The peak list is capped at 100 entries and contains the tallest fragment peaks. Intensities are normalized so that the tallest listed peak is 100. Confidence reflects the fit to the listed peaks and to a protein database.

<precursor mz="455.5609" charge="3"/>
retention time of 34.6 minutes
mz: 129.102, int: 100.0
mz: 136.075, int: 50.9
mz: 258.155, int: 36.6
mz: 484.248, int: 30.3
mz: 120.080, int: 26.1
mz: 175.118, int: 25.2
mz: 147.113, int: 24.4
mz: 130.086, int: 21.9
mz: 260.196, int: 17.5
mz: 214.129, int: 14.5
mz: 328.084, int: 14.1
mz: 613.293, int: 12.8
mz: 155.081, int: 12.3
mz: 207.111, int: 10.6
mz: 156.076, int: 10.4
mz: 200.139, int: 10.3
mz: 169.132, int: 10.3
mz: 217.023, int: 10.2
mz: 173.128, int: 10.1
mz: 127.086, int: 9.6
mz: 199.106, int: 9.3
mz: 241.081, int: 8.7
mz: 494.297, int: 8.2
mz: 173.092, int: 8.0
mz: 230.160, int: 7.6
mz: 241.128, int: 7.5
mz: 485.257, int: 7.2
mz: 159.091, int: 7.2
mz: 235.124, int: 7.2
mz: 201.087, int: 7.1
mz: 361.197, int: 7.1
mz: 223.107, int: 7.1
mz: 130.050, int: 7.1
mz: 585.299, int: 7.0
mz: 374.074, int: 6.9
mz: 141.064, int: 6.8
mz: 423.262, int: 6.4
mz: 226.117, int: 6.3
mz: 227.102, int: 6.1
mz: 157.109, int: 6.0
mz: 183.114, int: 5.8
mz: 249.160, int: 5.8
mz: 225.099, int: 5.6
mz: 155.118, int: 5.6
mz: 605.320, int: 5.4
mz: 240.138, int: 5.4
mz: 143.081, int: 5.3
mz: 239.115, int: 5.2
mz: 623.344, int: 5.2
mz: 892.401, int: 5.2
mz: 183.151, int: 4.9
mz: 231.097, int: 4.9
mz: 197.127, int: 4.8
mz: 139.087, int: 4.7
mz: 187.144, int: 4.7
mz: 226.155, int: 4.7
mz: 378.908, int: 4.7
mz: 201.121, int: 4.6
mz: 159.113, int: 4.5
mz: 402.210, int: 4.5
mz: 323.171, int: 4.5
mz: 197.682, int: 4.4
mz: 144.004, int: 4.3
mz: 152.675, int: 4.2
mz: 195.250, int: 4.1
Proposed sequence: RTPEEEEAYIK (firm)
Modified residues: none
Chemical formula: C59H93N15O22
Calculated mass: 1363.6620 Da
Mass error: -0.8 ppm
Explained intensity: 46%
Bond coverage: 8 of 10
Neutral mass: 1363.661 Da
Order taken from the database: R1-T2, P3-E4
What each peak is:
  129.102 y1-H2O
  136.075 immonium Y
  258.155 b2
  484.248 b4
  147.113 y1
  130.086 y1-NH3
  260.196 y2
  613.293 b5
  494.297 y4
  230.160 a2
  241.128 b2-NH3
  585.299 a5
  423.262 y3
  623.344 y5

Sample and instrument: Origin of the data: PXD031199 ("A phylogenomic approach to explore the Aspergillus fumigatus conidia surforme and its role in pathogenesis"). The sample: material: conidial surface peptides (trypsin shaving); medium: potato dextrose agar. Peptides were generated by digestion with trypsin. Instrument of acquisition: Q Exactive HF.